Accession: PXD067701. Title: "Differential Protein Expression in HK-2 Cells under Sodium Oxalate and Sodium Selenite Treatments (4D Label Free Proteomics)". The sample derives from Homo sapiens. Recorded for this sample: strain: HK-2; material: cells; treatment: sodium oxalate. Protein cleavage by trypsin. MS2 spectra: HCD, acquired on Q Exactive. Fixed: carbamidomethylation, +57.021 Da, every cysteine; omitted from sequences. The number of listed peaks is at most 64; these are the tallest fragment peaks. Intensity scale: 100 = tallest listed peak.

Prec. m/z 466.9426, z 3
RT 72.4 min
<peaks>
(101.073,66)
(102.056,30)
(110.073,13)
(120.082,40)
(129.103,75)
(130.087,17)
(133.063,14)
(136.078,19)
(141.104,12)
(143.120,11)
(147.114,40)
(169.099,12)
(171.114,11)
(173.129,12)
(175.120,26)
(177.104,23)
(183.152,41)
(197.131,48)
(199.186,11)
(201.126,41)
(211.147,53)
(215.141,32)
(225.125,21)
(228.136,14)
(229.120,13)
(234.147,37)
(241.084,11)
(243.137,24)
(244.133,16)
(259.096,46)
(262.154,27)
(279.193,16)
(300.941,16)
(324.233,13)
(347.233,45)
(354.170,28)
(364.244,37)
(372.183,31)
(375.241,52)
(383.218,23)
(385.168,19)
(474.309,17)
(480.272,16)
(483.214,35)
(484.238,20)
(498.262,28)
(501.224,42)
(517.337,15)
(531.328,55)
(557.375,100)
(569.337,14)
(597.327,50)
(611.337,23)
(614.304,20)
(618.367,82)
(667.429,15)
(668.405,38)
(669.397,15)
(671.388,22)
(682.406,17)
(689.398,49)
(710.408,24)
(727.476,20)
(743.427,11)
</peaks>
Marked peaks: y1 175.120; y2 262.154; y3 375.241; y4 474.309; y5 531.328; y6 618.367; y7 689.398; b2 197.131; b5 484.238; b6 597.327; b7 710.408; y7-18 671.388; a6 569.337; int(SGV) 244.133; int(PASEL) 498.262; Imm-E 102.056
Rank 1: VPASELLASGVLSR
How sure: 99%
Chemical formula: C61H107N17O20; Precursor error: +13.0 ppm; Bond coverage: 10 of 13; Measured neutral mass: 1397.806 Da; Specificity: one end was not made by the enzyme; Order not fixed by the main ion series: V1-P2, A3-E5